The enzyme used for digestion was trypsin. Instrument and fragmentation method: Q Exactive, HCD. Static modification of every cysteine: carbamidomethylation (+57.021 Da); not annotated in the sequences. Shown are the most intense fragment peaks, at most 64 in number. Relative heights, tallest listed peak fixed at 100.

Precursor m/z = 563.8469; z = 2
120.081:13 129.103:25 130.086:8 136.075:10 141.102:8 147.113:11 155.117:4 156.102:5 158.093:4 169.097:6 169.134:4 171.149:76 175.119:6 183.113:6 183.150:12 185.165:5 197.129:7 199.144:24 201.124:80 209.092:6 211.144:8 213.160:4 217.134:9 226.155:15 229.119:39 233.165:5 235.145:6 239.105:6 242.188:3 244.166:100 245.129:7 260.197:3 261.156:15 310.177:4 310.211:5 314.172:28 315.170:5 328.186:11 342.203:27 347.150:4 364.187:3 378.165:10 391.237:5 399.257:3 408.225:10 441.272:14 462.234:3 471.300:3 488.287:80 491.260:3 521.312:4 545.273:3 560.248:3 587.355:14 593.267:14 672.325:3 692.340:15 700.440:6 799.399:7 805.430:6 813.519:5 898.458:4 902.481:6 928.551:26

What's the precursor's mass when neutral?
Taking the proton mass 1.00728 off the m/z and then multiplying by 2 gives 1125.679 Da.

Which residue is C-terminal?
Lysine, i.e. K.

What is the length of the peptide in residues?
It contains 10 residues.

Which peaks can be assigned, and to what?
y2	244.166
y4	488.287
internal DL-CO	201.124
a2	171.149
internal DL	229.119
b3	314.172
internal DLL	342.203
y8	928.551
y1-H2O	129.103
b2	199.144
y2-H2O	226.155
internal VDLL	441.272
y5	587.355
imm(F)	120.081
y1	147.113
internal VDL	328.186
internal PF-CO	217.134
y1-NH3	130.086
internal PF	245.129
internal VP	197.129
y6	700.440
y7	813.519
internal LV-CO	185.165
y3	391.237
internal LVP	310.211
internal LV	213.160
internal VP-CO	169.134

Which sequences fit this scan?
VVDLLVPFPK (confidence 99%)

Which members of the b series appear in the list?
b2 and b3.

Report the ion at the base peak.
The signal at m/z 244.166 corresponds to y2, namely the last 2 residues (PK), charge 1+.

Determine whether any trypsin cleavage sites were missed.
Zero missed sites.

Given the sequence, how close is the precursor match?
Calculated m/z: 563.8472; error: -0.5 ppm.